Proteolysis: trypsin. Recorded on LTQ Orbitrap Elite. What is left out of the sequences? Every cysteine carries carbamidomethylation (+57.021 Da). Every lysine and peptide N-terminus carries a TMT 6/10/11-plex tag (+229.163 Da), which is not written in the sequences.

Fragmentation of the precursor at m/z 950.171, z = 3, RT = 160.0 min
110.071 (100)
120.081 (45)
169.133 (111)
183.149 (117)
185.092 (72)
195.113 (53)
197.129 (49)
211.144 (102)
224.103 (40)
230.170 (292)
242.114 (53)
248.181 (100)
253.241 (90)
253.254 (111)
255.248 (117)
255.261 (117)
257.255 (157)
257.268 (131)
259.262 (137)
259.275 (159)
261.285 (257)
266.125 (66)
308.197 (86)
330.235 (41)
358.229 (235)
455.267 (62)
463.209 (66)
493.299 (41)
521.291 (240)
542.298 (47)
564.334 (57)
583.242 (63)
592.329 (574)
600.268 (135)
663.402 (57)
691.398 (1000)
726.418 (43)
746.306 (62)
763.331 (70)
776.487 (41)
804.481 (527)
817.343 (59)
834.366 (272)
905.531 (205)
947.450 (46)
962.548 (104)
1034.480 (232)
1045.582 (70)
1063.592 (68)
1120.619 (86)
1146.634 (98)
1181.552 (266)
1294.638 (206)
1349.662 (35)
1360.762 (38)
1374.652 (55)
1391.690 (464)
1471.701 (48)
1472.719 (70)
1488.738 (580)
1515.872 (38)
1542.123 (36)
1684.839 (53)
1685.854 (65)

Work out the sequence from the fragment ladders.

Precursor m/z 950.171, charge 3+, neutral mass 2847.491 Da.

The y-ion series, read from the C-terminus, with a start of 19.018 (water plus a proton):
y(n) 463.209: +444.191 = a stretch of undetermined residues
y(n) 600.268: +137.059 = H
y(n) 763.331: +163.063 = Y
y(n) 834.366: +71.035 = A
y(n) 947.450: +113.084 = L/I
y(n) 1034.480: +87.030 = S
y(n) 1181.552: +147.072 = F
y(n) 1294.638: +113.086 = L/I
y(n) 1391.690: +97.052 = P
y(n) 1488.738: +97.048 = P
From the final y ion to the whole peptide (MH+): 1359.76 = a stretch of undetermined residues

b series | from N-terminus | start H+ (1.007):
b1 358.229: +357.222 = Q with the terminal +229.16
b2 521.291: +163.062 = Y
b3 592.329: +71.038 = A
b4 691.398: +99.069 = V
b5 804.481: +113.083 = L/I
b6 905.531: +101.050 = T
b7 962.548: +57.017 = G
b8 1063.592: +101.044 = T
b(n) 1360.762: +297.170 = a stretch of undetermined residues

What the steps support is QYAVLTGT<gap 297.170>PPLFSLAYH<gap 444.191>; they leave the rest open. L = Leu or Ile.

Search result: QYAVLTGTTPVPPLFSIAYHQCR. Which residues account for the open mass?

297.170 Da is TPV, whose residues add up to 297.169.
444.191 Da is QC(+57.02)R, whose residues add up to 444.190.
The whole peptide comes to 2847.494 Da, against 2847.491 measured.

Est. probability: 99%
Identified fragments: 110.07 is Imm-H; 120.08 is Imm-F; 169.13 is internal PV-CO; 183.15 is internal PL-CO; 195.11 is internal PP; 197.13 is internal PV; 211.14 is internal PL; 230.17 is cleaved tag; 266.13 is internal HQ; 308.20 is internal PPL; 330.24 is a1; 358.23 is b1; 455.27 is internal PPLF; 463.21 is y3; 493.30 is a2; 521.29 is b2; 542.30 is internal PPLFS; 564.33 is a3; 583.24 is y4-NH3; 592.33 is b3; 600.27 is y4; 663.40 is a4; 691.40 is b4; 746.31 is y5-NH3; 763.33 is y5; 776.49 is a5; 804.48 is b5; 817.34 is y6-NH3; 834.37 is y6; 905.53 is b6; 947.45 is y7; 962.55 is b7; 1034.48 is y8; 1045.58 is b8-H2O; 1063.59 is b8; 1146.63 is b9-H2O; 1181.55 is y9; 1294.64 is y10; 1360.76 is b11; 1374.65 is y11-NH3; 1391.69 is y11; 1471.70 is y12-NH3; 1488.74 is y12